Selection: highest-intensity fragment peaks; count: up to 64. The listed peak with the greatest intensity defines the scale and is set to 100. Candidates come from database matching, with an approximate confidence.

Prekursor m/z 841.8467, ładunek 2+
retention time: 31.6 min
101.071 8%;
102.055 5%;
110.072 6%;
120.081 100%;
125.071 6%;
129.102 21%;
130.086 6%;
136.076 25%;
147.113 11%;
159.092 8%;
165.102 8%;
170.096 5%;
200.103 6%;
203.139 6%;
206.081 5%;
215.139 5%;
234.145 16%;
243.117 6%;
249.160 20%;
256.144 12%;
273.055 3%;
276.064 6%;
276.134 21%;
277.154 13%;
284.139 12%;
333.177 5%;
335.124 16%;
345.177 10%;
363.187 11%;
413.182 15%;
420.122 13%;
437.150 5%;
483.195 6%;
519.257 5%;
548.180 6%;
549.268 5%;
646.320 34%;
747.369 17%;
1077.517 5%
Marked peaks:
  147.113 y1
  234.145 y2
  363.187 y3
  549.268 y4
  646.320 y5
  747.369 y6
  273.055 b2
  420.122 b3
  548.180 b4
  129.102 y1-H2O
  130.086 y1-NH3
  345.177 y3-H2O
  215.139 internal IT
  256.144 internal PW-CO
  276.064 internal C[+57.0215]D
  276.134 internal FQ
  284.139 internal PW
  413.182 internal PWE
  101.071 Q immonium
  102.055 E immonium
  120.081 F immonium
  159.092 W immonium
Best candidate: C[+39.9949]EFQC[+57.0215]DITPWESK [75%]

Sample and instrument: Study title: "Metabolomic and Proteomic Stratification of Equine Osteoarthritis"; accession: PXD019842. The analysed material came from Equus caballus. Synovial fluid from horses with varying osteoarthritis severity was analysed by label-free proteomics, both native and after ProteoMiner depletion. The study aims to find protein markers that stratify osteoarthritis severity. Recorded for this sample: material: synovial fluid; extract: ProteoMiner depleted. For digestion, trypsin was used. The instrument used was Q Exactive.